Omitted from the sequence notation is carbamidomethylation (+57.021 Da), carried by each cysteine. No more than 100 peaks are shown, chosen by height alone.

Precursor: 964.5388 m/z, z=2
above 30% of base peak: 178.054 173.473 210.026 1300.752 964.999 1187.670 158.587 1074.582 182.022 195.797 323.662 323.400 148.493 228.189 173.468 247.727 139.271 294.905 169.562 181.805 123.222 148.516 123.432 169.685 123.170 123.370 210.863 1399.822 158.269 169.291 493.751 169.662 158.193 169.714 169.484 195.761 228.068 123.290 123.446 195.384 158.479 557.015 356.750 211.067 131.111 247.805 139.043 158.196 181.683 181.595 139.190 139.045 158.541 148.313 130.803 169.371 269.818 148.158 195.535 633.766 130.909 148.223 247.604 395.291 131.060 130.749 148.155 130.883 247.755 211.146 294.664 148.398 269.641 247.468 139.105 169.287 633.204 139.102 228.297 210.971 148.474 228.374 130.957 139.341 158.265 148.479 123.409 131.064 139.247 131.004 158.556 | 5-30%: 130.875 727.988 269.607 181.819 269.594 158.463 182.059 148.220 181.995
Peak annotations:
1300.752: y11
1187.670: y10
1074.582: y9
1399.822: y12
Leading candidate: GEASALVILETLEDALKR (0.50)
Measured neutral mass: 1927.063 Da

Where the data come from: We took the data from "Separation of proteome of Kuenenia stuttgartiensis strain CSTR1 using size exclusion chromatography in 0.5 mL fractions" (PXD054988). The sample was sourced from Candidatus Kuenenia stuttgartensis. Sample conditions: run type: fraction series; strain: CSTR1; material: cell extract; extract: size exclusion fraction F17 (0.5 mL); fraction: F17. Peptides were produced with trypsin as the protease. Data were collected with HCD fragmentation on Orbitrap Fusion.